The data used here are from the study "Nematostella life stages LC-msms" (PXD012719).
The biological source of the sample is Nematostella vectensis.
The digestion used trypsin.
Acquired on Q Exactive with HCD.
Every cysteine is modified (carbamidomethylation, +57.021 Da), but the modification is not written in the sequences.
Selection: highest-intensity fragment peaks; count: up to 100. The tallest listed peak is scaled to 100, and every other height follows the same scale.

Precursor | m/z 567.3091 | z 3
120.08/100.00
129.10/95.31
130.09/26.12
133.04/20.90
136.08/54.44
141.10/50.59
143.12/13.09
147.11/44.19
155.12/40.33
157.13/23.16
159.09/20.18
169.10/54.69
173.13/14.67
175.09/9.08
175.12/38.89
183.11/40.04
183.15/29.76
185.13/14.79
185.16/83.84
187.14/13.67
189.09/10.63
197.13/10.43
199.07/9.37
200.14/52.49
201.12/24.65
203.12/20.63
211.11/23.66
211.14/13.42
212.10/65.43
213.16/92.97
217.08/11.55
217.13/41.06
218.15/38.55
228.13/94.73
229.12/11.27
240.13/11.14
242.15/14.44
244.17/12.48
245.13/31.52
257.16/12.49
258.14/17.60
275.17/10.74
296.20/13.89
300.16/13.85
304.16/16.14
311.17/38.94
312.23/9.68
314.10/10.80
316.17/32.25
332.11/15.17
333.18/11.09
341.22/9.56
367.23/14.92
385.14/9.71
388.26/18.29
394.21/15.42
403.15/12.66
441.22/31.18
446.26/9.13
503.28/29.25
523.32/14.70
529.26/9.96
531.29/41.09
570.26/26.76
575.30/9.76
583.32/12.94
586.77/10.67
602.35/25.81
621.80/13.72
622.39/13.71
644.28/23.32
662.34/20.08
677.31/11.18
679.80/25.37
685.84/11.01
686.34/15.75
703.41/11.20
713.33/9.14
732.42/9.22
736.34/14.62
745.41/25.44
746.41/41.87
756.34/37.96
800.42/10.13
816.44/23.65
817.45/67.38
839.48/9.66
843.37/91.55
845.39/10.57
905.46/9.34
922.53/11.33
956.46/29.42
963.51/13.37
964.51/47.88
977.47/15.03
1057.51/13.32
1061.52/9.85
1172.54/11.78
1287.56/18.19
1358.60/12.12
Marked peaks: y1 (147.11), y2 (275.17), y3 (388.26), y4 (503.28), y5 (602.35), y7 (817.45), y8 (977.47), b2 (213.16), b3 (312.23), b5 (523.32), b6 (622.39), y1-H2O (129.10), y1-NH3 (130.09), y2-H2O (257.16), y2-NH3 (258.14), y7-NH3 (800.42), y12-H2O^2+ (685.84), a2 (185.16), VVP internal (296.20), VPN internal (311.17), immonium C(cam) (133.04), y12-H2O^2+ isotope (686.34)
Peptide: IVVPNVTCNTVDIQK
Estimated confidence: firm, 99%
Modifications: only the fixed ones
Share of listed intensity explained: 27%
Cleavages seen: 11 of 14
Observed mass: 1698.905 Da
Likely interfering peptide: INLADDTLSWEHER/3 at m/z 566.94, with y1 (175.12), b2 (228.13), y2 (304.16), b3 (341.22), y3 (441.22), y4 (570.26), y5 (756.34), y6 (843.37), y7 (956.46), y8 (1057.51), y9 (1172.54), y10 (1287.56), y11 (1358.60)